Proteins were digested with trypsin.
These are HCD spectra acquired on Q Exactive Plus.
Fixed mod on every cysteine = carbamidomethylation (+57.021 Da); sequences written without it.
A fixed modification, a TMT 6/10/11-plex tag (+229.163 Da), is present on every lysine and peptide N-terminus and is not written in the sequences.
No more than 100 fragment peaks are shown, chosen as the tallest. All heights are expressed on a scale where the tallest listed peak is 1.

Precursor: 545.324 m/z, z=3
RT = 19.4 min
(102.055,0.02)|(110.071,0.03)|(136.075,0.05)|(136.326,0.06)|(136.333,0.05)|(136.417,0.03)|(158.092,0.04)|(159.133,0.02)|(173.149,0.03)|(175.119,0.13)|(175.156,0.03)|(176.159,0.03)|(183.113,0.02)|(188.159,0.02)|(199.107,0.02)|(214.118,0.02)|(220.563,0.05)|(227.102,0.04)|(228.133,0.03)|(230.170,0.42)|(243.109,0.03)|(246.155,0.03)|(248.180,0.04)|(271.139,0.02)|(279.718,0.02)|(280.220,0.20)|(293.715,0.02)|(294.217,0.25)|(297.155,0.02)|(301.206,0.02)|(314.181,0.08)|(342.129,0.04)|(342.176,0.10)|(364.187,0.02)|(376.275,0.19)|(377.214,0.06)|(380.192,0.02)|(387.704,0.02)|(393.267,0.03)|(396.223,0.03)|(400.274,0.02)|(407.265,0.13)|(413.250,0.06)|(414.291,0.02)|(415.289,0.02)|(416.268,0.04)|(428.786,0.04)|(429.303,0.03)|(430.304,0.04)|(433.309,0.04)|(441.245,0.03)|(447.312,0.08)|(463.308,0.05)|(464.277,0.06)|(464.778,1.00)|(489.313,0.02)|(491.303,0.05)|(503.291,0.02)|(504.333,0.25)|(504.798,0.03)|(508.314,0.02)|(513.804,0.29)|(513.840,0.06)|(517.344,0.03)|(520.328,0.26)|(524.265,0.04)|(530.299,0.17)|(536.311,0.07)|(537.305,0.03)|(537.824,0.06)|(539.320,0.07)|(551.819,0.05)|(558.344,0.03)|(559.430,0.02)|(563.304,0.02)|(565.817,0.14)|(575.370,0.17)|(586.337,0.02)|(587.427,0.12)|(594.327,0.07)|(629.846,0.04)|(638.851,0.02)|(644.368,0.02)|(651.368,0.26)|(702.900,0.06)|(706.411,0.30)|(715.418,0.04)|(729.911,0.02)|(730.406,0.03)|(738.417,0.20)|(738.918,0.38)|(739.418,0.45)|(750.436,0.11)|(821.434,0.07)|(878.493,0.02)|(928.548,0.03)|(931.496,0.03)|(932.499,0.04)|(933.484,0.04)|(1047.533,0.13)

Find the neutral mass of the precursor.
Neutral mass: 1632.950 Da; formula: (m/z − 1.00728) × 3.

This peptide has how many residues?
It has 9 residues.

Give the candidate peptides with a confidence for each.
KPEDMAGAK (confidence 99%)

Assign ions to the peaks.
* 102.055 = immonium E
* 230.170 = cleaved tag
* 294.217 = b1^2
* 342.129 = internal PED
* 376.275 = y1
* 407.265 = b3^2
* 429.303 = y2-H2O
* 447.312 = y2
* 464.778 = b4^2
* 504.333 = y3
* 524.265 = y8^2
* 530.299 = b5^2
* 539.320 = precursor-H2O^3
* 558.344 = y4-NH3
* 559.430 = a1
* 565.817 = b6^2
* 575.370 = y4
* 587.427 = b1
* 594.327 = b7^2
* 629.846 = b8^2
* 706.411 = y5
* 821.434 = y6
* 928.548 = b4
* 1047.533 = y8

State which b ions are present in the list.
b1, b3, b4, b5, b6, b7 and b8.

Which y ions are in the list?
y1, y2, y3, y4, y5, y6 and y8.

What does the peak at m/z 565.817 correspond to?
Assignment for m/z 565.817: b6^2, i.e. the first 6 residues (KPEDMA), charge 2+.

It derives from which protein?
Class II fructose-bisphosphate aldolase (E8L03_19360, A0ABX6NJV8), residues 128 to 136 (shared; other genes: 1).